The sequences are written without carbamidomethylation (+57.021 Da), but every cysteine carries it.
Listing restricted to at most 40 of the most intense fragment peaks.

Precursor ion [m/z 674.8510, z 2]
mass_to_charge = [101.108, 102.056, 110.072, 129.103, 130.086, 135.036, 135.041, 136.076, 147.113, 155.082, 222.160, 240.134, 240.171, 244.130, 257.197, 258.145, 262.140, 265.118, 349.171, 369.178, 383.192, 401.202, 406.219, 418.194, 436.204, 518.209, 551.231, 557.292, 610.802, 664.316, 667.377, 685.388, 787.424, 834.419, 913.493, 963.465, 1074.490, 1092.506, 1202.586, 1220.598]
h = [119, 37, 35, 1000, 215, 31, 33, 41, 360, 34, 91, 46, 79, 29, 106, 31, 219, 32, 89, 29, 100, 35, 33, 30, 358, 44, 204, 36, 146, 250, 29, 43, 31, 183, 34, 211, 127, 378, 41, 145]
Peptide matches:
1) KKEEGIIDSSDK (confidence 99%)
Intensity explained: 88%; Order taken from the database: G5-I6
Interpreted peaks: a1 (101.108) | immonium E (102.056) | y1-H2O (129.103) | y1-NH3 (130.086) | y1 (147.113) | int(KE-H2O) (240.134) | b2-NH3 (240.171) | y2-H2O (244.130) | b2 (257.197) | int(KE) (258.145) | y2 (262.140) | y3 (349.171) | y4-H2O (418.194) | y4 (436.204) | y5 (551.231) | y11(2+) (610.802) | y6 (664.316) | b6-H2O (667.377) | b6 (685.388) | y8 (834.419) | b8 (913.493) | y9 (963.465) | y10-H2O (1074.490) | y10 (1092.506) | b11 (1202.586) | y11 (1220.598)

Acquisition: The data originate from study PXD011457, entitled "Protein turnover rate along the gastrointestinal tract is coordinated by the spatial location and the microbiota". Origin (species): Mus musculus. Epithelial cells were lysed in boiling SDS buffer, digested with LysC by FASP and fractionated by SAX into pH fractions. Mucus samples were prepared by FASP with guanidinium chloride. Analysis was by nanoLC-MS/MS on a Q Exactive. Experimental condition: treatment: germ-free. Fragmentation = HCD.